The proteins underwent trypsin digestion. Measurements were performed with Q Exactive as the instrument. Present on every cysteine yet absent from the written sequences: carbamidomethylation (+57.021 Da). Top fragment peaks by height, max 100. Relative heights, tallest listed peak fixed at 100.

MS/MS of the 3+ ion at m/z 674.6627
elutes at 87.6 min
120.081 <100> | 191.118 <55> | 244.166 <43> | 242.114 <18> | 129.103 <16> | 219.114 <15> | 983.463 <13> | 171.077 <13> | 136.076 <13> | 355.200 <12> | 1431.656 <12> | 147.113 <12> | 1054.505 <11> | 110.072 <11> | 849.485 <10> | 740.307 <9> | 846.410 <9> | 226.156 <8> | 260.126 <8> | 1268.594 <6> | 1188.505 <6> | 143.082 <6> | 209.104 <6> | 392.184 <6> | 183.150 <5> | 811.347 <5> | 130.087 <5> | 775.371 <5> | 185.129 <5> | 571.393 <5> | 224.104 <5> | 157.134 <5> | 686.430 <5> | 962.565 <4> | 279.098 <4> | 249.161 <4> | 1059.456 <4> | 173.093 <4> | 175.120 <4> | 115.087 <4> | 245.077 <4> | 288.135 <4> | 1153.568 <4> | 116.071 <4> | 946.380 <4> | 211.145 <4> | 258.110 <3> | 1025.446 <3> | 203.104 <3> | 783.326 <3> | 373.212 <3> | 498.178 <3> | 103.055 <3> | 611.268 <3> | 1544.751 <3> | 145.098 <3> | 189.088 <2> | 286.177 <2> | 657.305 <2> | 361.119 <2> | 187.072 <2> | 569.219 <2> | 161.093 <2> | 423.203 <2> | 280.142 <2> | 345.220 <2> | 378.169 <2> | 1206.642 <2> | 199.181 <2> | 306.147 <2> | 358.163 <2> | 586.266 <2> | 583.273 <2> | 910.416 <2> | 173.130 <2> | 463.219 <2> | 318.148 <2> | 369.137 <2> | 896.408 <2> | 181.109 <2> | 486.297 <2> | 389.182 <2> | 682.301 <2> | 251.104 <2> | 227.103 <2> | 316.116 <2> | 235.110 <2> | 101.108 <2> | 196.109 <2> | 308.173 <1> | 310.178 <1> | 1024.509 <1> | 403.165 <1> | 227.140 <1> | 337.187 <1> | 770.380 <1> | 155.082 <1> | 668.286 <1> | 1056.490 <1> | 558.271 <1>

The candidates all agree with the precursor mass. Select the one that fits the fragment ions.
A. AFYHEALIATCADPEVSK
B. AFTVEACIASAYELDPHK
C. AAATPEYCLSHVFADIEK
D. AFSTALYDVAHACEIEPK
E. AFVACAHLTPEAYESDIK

Answer: D (AFSTALYDVAHACEIEPK).

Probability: 99%
Peaks accounted for: immonium K = 101.108; immonium H = 110.072; immonium F = 120.081; y1-H2O = 129.103; y1-NH3 = 130.087; immonium Y = 136.076; internal TA-CO = 145.098; y1 = 147.113; internal TA-H2O = 155.082; internal AL-CO = 157.134; internal ST-CO = 161.093; internal ST-H2O = 171.077; internal TA = 173.093; internal AH-CO = 181.109; internal AL = 185.129; internal ST = 189.088; a2 = 191.118; internal AH = 209.104; b2 = 219.114; y2-H2O = 226.156; internal EP = 227.103; y2-NH3 = 227.140; internal FS = 235.110; internal STA-H2O = 242.114; y2 = 244.166; internal YD-CO = 251.104; internal STA = 260.126; internal YD = 279.098; internal AHA = 280.142; internal TAL = 286.177; b3-H2O = 288.135; b3 = 306.147; y5^2 = 308.173; y3-H2O = 355.200; internal ACE = 361.119; internal HAC = 369.137; y3 = 373.212; internal YDV = 378.169; b4-H2O = 389.182; internal LYD = 392.184; internal CEI = 403.165; internal DVAH = 423.203; internal ALYD = 463.219; y4 = 486.297; internal HACE = 498.178; y6 = 775.371; y7 = 846.410; y8 = 983.463; y9 = 1054.505; y10 = 1153.568; y11 = 1268.594; y12 = 1431.656; y13 = 1544.751
Further peaks fit a co-eluting peptide: AADELYDLLAVR, charge 2, m/z 674.86; its peaks: b2 = 143.082; y1 = 175.120; b3 = 258.110; y5 = 571.393; y7 = 849.485; y10 = 1206.642